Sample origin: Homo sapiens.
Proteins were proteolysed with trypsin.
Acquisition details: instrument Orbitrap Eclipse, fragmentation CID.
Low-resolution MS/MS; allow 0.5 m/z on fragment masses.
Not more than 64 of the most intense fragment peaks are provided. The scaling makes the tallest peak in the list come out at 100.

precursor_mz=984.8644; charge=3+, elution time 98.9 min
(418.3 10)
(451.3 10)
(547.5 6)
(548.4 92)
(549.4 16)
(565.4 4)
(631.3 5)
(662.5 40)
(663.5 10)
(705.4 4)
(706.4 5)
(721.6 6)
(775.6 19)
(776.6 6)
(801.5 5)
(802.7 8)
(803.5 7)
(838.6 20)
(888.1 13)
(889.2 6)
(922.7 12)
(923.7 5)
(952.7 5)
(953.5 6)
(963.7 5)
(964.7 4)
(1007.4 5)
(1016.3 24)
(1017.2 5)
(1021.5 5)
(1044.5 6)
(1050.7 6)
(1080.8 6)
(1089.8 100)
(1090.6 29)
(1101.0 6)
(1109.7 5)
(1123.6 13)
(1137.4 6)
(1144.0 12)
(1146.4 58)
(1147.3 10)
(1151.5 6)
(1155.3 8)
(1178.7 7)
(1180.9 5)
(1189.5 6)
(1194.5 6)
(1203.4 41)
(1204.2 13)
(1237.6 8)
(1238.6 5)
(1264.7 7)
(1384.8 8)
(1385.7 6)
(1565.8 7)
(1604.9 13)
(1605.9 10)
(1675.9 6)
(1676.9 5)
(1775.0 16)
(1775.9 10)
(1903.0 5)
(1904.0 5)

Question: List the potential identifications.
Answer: (tmtpro)-IFSGPSSEQFGYAVQQFINPK(tmtpro) (confidence 99%)

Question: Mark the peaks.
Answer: [(451.3, "y1"), (548.4, "y2"), (662.5, "y3"), (775.6, "y4"), (922.7, "y5"), (1050.7, "y6"), (1178.7, "y7"), (418.3, "b1"), (565.4, "b2"), (1109.7, "b8"), (1237.6, "b9"), (1384.8, "b10"), (721.6, "b11(2+)"), (1604.9, "b12"), (1675.9, "b13"), (838.6, "b13(2+)"), (1775.0, "b14"), (888.1, "b14(2+)"), (1903.0, "b15"), (1016.3, "b16(2+)"), (1089.8, "b17(2+)"), (1146.4, "b18(2+)"), (1203.4, "b19(2+)"), (547.5, "b2-H2O"), (1080.8, "b17-H2O(2+)"), (549.4, "y2 iso1"), (663.5, "y3 iso1"), (776.6, "y4 iso1"), (923.7, "y5 iso1"), (1238.6, "b9 iso1"), (1385.7, "b10 iso1"), (1605.9, "b12 iso1"), (1676.9, "b13 iso1"), (1775.9, "b14 iso1"), (1904.0, "b15 iso1")]

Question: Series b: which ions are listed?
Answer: b1, b2, b8, b9, b10, b11, b12, b13, b14, b15, b16, b17, b18 and b19.